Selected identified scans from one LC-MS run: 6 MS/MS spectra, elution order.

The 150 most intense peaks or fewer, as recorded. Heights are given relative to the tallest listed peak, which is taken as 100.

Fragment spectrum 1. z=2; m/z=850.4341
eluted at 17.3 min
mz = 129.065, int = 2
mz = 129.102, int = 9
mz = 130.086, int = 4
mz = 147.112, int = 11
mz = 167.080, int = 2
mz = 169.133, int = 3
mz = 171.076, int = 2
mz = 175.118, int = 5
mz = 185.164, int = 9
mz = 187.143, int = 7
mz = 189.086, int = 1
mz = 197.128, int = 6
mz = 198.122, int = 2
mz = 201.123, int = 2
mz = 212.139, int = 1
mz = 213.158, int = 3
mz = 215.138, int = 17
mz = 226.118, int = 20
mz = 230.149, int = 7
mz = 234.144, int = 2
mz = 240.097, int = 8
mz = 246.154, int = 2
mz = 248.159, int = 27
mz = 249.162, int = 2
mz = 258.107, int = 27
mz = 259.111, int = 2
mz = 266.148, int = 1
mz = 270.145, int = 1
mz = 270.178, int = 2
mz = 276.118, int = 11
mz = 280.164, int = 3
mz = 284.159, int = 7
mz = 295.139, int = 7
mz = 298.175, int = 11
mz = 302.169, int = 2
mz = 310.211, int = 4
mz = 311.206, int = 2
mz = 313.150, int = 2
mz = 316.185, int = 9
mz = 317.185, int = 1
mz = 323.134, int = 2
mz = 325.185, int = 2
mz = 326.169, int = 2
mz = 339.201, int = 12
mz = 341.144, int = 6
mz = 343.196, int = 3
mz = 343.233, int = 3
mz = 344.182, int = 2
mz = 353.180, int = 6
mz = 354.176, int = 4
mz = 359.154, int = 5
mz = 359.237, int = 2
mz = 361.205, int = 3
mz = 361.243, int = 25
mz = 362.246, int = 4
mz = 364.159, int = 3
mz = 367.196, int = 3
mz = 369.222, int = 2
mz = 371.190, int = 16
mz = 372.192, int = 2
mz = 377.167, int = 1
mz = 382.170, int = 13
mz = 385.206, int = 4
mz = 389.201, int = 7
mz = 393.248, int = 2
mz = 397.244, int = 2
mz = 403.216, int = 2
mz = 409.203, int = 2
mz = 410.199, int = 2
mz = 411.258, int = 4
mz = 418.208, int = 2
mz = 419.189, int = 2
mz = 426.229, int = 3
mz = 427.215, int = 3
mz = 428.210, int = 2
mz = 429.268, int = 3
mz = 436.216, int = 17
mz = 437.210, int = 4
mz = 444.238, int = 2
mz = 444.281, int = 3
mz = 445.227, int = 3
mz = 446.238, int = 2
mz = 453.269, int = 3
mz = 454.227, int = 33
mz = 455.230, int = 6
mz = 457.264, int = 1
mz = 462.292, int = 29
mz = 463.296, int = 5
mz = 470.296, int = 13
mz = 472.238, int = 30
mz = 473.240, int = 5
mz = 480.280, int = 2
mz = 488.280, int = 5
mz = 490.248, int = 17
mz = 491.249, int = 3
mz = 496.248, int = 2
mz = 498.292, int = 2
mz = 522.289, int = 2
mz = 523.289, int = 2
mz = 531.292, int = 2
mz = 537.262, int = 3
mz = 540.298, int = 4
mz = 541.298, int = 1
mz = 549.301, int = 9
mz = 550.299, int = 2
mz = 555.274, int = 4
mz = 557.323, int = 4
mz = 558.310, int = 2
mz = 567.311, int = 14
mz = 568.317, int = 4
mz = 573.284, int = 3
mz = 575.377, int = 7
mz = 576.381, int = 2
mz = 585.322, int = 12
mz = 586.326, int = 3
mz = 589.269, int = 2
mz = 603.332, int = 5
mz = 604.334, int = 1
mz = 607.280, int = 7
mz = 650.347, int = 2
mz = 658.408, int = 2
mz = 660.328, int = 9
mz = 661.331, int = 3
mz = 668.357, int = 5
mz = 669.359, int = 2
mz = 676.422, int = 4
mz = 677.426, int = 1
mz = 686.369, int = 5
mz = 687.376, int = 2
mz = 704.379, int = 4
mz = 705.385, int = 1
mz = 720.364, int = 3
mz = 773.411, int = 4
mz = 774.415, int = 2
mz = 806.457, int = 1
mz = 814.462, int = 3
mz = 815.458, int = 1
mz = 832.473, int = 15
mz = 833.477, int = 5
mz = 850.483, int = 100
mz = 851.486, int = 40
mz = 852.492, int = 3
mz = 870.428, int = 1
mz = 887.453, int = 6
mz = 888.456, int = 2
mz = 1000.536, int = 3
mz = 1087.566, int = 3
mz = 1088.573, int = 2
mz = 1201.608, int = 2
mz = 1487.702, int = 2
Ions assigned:
175.118: y1
185.164: a2
213.158: b2
246.154: y2
270.178: b3
359.237: y3
367.196: b4-NH3
488.280: y4
660.328: y6
661.331: y6 iso1
773.411: y7
774.415: y7 iso1
870.428: y8-NH3
887.453: y8
888.456: y8 iso1
1000.536: y9
1087.566: y10
1088.573: y10 iso1
1201.608: y11
1487.702: y14
Call: LVGNDNSLNIGDEIAR (high, 90%)
Theoretical neutral mass: 1698.8537 Da

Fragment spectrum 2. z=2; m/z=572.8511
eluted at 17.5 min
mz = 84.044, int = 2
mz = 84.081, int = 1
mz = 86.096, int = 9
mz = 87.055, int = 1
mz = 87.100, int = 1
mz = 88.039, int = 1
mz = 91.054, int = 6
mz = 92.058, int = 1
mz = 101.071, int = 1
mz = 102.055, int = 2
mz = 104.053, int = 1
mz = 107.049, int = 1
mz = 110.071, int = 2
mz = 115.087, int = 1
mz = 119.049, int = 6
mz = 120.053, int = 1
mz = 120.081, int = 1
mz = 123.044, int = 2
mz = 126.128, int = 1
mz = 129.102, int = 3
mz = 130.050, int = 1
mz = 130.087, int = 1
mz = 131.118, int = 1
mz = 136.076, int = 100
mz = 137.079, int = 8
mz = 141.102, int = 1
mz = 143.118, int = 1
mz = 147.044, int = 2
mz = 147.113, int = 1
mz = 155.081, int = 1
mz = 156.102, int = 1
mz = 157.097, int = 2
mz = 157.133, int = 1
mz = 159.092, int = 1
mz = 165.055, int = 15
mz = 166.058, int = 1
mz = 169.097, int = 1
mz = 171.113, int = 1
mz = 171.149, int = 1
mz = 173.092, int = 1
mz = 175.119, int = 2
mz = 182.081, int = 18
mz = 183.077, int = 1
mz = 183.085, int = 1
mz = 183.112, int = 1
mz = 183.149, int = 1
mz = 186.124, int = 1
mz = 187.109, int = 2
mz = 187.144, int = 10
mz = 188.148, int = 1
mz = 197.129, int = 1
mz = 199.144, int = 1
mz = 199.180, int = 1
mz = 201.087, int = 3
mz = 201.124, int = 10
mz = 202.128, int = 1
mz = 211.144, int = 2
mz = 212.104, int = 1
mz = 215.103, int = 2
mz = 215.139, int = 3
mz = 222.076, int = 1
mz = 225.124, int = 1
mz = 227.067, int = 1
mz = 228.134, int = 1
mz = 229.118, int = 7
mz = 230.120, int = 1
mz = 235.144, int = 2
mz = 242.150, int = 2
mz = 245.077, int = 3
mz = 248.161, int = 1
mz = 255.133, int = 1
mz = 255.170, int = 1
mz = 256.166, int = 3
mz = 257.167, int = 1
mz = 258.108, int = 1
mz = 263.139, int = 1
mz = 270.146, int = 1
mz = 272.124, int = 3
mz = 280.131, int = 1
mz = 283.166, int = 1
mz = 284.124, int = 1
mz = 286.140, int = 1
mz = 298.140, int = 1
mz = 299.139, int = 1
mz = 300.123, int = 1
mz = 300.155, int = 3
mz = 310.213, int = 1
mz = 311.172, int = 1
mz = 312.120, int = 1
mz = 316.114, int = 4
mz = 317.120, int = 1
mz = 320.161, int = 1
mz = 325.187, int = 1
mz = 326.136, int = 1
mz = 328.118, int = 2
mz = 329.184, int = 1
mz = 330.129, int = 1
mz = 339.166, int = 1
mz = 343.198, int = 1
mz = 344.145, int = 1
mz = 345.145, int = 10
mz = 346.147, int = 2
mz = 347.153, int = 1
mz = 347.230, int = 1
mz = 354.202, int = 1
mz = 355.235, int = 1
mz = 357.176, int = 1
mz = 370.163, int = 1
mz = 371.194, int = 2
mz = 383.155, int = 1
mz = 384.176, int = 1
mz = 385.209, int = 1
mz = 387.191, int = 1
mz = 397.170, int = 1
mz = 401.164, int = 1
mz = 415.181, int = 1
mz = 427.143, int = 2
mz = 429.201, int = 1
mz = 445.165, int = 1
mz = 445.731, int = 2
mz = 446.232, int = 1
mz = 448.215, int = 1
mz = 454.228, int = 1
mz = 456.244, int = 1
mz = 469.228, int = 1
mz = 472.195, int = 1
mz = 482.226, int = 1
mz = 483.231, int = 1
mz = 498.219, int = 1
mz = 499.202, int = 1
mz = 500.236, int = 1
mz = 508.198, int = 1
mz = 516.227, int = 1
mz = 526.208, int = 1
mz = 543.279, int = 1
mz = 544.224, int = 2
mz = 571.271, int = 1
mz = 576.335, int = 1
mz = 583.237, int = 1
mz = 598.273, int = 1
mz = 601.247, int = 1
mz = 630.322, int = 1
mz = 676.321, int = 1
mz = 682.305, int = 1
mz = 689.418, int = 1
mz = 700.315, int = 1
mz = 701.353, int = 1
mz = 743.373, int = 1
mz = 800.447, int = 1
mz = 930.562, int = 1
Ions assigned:
84.044: imm. Q-NH3
84.081: imm. K-NH3
86.096: imm. L/I
87.100: imm. L/I iso1
101.071: imm. Q
129.102: y1-H2O
130.087: y1-NH3
147.113: y1
187.144: a2
188.148: a2 iso1
197.129: b2-H2O
215.139: b2
248.161: y2
310.213: b3-H2O
347.230: y3
576.335: y6
689.418: y7
800.447: y8-NH3
930.562: y9
Call: TILQLGTAVTK (high, 90%)
Theoretical neutral mass: 1143.6863 Da

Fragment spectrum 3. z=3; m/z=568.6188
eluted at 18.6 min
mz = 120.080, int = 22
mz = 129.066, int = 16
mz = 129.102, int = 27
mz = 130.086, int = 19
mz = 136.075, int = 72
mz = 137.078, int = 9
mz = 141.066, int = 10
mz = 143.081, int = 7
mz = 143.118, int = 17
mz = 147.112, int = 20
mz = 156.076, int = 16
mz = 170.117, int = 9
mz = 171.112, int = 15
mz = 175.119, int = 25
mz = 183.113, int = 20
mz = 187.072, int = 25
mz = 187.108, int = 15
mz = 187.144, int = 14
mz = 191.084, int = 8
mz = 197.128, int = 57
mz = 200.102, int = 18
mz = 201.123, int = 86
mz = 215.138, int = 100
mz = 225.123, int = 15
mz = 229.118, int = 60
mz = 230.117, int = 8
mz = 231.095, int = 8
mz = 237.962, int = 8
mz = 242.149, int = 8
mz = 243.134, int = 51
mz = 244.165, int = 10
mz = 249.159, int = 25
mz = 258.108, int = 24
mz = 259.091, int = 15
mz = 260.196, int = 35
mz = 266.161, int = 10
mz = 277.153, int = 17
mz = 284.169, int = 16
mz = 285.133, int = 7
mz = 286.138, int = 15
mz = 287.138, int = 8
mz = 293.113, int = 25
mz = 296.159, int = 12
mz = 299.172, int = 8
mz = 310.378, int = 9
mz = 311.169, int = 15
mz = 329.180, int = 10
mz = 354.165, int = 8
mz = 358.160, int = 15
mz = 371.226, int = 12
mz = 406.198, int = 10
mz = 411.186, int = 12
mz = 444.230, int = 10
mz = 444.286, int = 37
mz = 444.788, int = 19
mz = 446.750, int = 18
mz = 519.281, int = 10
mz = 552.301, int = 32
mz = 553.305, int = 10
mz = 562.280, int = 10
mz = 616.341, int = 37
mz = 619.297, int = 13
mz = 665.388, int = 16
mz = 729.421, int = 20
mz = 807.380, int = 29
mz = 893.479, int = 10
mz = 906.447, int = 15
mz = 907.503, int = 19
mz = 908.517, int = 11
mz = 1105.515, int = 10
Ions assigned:
120.080: imm. F
129.102: y1-H2O
130.086: y1-NH3
147.112: y1
215.138: a2
225.123: b2-H2O
242.149: int AVA
243.134: b2
258.108: int ADA
266.161: y2-H2O
284.169: y2
286.138: int DAV
296.159: b3-H2O
299.172: int VAQ
411.186: b4-H2O
562.280: y4
619.297: y5
807.380: y7
906.447: y8
Call: EIADAVAQVSTGMFHK (high, 90%)
Theoretical neutral mass: 1702.8349 Da

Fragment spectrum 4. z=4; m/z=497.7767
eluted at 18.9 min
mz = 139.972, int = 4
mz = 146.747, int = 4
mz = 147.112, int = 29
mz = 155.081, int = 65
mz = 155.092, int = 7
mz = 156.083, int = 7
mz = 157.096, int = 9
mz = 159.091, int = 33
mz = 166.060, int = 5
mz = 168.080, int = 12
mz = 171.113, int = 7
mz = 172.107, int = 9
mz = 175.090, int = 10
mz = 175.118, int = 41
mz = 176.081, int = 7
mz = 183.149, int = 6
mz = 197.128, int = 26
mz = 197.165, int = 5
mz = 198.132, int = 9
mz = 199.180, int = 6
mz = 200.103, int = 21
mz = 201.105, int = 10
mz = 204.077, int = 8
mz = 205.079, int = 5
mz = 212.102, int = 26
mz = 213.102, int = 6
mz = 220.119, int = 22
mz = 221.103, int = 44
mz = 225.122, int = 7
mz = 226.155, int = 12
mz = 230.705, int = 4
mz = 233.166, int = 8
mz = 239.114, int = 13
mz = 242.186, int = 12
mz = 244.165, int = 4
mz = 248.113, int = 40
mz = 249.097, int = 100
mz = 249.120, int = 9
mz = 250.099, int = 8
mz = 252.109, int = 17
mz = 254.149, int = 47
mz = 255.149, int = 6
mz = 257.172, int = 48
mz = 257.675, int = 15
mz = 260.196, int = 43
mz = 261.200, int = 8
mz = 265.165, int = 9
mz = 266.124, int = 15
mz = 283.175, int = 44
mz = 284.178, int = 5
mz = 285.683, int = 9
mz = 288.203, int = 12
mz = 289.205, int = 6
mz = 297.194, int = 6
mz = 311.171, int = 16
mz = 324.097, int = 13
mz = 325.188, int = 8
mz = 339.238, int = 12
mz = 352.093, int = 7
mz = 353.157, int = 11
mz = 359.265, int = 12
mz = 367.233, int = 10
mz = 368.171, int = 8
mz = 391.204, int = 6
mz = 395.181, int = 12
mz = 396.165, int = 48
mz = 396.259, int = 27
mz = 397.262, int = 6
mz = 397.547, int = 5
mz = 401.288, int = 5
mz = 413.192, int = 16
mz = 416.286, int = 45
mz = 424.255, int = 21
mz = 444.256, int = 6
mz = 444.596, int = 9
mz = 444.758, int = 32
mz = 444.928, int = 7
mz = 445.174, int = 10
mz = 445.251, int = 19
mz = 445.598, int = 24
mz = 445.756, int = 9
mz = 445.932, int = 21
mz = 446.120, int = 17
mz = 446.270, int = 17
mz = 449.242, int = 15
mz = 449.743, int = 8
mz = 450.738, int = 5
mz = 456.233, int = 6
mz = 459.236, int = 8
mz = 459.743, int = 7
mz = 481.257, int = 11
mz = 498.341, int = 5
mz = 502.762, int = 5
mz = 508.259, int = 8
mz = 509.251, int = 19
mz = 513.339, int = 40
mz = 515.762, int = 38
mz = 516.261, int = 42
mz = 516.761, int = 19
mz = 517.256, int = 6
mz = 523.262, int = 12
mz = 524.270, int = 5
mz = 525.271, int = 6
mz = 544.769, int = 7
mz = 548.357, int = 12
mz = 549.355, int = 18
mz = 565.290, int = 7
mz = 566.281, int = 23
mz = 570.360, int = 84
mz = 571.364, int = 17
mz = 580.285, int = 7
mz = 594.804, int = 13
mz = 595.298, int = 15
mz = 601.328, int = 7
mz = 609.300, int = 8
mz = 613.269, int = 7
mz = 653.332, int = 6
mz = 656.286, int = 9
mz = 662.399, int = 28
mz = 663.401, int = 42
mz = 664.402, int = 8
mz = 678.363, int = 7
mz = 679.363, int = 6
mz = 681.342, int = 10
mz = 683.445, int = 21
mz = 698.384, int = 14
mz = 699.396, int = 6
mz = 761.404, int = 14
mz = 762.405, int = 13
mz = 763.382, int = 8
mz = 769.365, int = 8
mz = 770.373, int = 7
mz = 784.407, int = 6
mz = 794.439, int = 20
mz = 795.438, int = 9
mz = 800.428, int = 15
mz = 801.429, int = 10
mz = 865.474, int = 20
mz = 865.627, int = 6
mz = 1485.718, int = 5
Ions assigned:
147.112: y1
155.081: int GP
156.083: int GP iso1
157.096: int GV
159.091: imm. W
171.113: int LG
212.102: int GPG
221.103: int TH-H2O
239.114: int TH
242.186: y2-H2O
248.113: b2-H2O
249.097: b2-NH3
250.099: b2-NH3 iso1
252.109: int HN
254.149: int PGV
257.172: y5^2
257.675: y5^2 iso1
260.196: y2
261.200: y2 iso1
266.124: b2
285.683: y6^2
311.171: int GPGV
325.188: int IGPG
353.157: int THN
359.265: y3
367.233: int PGVL
395.181: b3-H2O
396.165: b3-NH3
413.192: b3
416.286: y4
459.236: b8-NH3^2
509.251: b4-NH3
513.339: y5
515.762: b9-H2O^2
516.261: b9-NH3^2
516.761: b9-NH3^2 iso1
565.290: b5-H2O
570.360: y6
571.364: y6 iso1
609.300: b10-NH3^2
653.332: b11^2
683.445: y7
Call: QHFLGLTHNWAIGPGVLK (very high, 99%)
Theoretical neutral mass: 1987.0792 Da
Likely also present: GAAMNFILR/2 at m/z 496.77, with y1 175.118, b3 200.103, y2 288.203, y3 401.288, y4 548.357, y5 662.399

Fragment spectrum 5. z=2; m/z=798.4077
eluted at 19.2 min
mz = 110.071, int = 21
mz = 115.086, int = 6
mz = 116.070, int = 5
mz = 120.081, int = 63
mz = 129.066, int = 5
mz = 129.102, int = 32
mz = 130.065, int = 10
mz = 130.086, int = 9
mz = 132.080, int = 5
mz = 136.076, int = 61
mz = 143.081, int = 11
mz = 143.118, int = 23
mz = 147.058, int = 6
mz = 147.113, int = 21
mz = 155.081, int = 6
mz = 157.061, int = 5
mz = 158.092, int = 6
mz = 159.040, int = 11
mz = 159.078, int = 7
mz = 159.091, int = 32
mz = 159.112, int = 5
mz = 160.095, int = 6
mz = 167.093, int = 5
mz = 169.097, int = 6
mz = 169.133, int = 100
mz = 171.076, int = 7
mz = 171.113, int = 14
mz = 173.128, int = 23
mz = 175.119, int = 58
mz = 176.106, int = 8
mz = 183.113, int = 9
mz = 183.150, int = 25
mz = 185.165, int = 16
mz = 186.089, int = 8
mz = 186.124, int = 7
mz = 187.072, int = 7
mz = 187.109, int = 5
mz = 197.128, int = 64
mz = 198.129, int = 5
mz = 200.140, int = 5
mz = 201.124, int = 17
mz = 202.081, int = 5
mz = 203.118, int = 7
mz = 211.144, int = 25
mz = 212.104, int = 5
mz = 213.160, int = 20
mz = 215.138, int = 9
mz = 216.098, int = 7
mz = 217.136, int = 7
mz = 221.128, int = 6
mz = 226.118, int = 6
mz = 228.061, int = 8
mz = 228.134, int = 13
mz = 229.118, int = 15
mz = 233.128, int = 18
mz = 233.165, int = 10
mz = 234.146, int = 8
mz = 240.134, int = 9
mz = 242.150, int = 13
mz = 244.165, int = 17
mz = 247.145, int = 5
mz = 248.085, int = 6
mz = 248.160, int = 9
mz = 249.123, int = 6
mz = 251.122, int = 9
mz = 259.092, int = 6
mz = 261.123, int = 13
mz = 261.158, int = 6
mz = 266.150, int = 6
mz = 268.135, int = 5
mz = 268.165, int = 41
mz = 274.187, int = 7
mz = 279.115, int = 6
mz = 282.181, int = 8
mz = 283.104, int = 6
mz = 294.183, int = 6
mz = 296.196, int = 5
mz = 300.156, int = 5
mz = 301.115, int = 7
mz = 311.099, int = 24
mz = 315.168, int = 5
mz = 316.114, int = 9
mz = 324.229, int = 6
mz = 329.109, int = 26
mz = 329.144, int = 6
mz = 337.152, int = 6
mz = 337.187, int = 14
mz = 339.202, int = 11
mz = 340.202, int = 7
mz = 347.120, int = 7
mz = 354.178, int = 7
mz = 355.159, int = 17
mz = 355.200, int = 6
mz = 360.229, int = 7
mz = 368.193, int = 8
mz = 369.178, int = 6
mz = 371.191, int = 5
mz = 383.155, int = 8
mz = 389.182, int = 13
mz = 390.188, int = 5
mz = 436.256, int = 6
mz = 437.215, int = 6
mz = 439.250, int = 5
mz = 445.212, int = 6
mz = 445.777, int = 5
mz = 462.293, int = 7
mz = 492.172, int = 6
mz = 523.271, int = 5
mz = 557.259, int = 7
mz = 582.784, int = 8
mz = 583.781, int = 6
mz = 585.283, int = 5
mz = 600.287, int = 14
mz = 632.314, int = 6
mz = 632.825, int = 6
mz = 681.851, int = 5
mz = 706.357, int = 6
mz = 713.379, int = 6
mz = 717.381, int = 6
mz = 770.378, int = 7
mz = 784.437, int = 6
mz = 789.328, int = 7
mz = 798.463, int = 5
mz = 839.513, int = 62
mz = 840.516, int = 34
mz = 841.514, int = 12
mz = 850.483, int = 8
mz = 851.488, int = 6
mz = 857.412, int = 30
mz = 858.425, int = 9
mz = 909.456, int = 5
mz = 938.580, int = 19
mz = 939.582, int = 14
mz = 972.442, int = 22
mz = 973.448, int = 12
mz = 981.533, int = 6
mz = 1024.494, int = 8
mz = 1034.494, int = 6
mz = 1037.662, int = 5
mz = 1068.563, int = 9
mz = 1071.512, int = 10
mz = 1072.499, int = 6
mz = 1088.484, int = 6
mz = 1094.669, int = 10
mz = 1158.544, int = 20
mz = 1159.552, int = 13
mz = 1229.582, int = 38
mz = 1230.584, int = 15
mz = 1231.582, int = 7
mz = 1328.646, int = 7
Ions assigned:
120.081: imm. F
136.076: imm. Y
143.118: a2
158.092: y1-NH3
171.113: b2
175.119: y1
268.165: b3
296.196: int VPV
355.200: int PVAS
437.215: y3
770.378: y6
857.412: y7
972.442: y8
973.448: y8 iso1
1071.512: y9
1158.544: y10
1159.552: y10 iso1
1229.582: y11
1230.584: y11 iso1
1231.582: y11 iso2
1328.646: y12
Call: AVPVASVDSGLYFDR (very high, 99%)
Theoretical neutral mass: 1594.7991 Da

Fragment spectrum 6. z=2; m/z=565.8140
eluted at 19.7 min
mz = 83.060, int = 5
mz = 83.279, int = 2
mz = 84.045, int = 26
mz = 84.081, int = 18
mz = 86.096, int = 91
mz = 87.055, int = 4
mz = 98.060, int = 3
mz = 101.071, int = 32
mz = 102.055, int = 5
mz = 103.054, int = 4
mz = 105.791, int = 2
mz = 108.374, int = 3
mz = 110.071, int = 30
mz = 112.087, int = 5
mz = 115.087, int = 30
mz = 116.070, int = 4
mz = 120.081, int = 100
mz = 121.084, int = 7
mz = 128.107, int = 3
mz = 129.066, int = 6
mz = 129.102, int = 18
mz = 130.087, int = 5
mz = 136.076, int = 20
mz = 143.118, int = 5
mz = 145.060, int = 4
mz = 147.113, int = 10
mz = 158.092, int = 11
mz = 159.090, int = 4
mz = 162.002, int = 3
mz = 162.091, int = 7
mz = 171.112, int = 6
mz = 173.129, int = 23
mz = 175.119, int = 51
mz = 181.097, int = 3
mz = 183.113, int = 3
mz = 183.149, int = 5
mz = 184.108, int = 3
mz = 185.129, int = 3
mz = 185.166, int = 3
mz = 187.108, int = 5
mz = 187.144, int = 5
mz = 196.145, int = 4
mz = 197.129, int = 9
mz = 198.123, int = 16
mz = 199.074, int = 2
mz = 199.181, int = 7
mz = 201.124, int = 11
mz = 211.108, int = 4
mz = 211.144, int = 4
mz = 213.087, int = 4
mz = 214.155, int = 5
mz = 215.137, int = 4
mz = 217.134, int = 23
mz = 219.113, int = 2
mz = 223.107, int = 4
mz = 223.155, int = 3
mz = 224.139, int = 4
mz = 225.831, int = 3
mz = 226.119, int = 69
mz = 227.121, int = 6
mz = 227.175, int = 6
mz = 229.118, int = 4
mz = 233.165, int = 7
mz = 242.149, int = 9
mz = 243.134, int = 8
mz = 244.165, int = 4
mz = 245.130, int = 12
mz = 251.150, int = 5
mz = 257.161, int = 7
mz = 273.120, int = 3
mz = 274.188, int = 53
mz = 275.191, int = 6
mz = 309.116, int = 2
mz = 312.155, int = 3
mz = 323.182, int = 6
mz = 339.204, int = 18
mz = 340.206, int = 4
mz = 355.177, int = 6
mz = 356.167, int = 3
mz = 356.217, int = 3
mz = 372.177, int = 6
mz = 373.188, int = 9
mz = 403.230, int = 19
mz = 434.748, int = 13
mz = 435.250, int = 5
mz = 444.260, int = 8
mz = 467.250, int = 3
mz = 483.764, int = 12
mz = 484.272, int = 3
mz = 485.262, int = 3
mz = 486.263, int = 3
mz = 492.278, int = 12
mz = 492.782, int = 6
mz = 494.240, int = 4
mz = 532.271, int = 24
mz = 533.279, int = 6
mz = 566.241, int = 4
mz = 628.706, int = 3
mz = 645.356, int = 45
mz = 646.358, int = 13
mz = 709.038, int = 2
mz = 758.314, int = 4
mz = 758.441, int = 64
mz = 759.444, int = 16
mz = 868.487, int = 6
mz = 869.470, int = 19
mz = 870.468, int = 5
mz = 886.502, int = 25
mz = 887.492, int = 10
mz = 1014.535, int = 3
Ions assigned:
84.045: imm. E-H2O
86.096: imm. L/I
101.071: imm. Q
102.055: imm. E
112.087: imm. R-NH3
120.081: imm. F
121.084: imm. F iso1
158.092: y1-NH3
175.119: y1
198.123: int PQ-CO
199.181: int LL-CO
201.124: int EV-CO
211.108: int EV-H2O
214.155: int QL-CO
215.137: int LE-CO
217.134: a2
226.119: int PQ
227.121: int PQ iso1
227.175: int LL
229.118: int EV
242.149: int QL
243.134: int LE
245.130: b2
257.161: y2-NH3
274.188: y2
275.191: y2 iso1
323.182: y5^2
339.204: int PQL
340.206: int PQL iso1
355.177: b3-H2O
356.217: int LLE
372.177: int LEE
373.188: b3
403.230: y3
434.748: y7-H2O^2
435.250: y7-H2O^2 iso1
483.764: y8-NH3^2
485.262: int LLEE
492.278: y8^2
492.782: y8^2 iso1
532.271: y4
533.279: y4 iso1
645.356: y5
646.358: y5 iso1
758.441: y6
759.444: y6 iso1
868.487: y7-H2O
869.470: y7-NH3
870.468: y7-NH3 iso1
886.502: y7
Call: FPQLLEEVR (very high, 99%)
Theoretical neutral mass: 1129.6132 Da

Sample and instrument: Proteolytic enzyme: trypsin. Fragment spectra were generated by HCD and measured on Q Exactive.